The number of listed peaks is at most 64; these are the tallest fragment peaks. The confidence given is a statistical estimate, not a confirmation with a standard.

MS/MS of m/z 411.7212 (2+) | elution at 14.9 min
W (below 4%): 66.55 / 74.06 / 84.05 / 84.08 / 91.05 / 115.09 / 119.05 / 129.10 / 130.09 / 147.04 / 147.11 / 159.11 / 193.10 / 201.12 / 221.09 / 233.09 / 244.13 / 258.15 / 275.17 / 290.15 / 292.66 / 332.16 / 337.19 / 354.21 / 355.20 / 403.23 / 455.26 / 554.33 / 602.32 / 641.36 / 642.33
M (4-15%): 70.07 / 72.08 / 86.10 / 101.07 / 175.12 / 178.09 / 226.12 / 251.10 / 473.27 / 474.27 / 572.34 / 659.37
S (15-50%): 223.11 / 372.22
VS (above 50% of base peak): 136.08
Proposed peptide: YSVTPQK - 0.99
Molecular formula: C37H59N9O12; Monoisotopic mass: 821.4283 Da; Share of listed intensity explained: 84%; Protein match: Glutamine synthetase (Pden_4462, A1BAI2); Measured neutral mass: 821.428 Da
Matched peaks: 70.07 (immonium P), 72.08 (immonium V), 74.06 (immonium T), 84.05 (immonium Q-NH3), 84.08 (immonium K-NH3), 101.07 (immonium Q), 129.10 (y1-H2O), 130.09 (y1-NH3), 136.08 (immonium Y), 147.11 (y1), 201.12 (internal VT), 223.11 (a2), 226.12 (internal PQ), 233.09 (b2-H2O), 251.10 (b2), 258.15 (y2-NH3), 275.17 (y2), 332.16 (b3-H2O), 354.21 (y3-H2O), 355.20 (y3-NH3), 372.22 (y3), 455.26 (y4-H2O), 473.27 (y4), 554.33 (y5-H2O), 572.34 (y5), 641.36 (y6-H2O), 659.37 (y6)

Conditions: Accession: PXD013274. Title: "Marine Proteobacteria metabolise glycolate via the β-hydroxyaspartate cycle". The specimen is from Paracoccus denitrificans PD1222. Conditions of this sample: strain: PD1222; material: cells; time: mid-exponential phase; extract: SDS lysate, tryptic peptides (SP3). The peptides come from proteins digested with trypsin. Instrument: Q Exactive.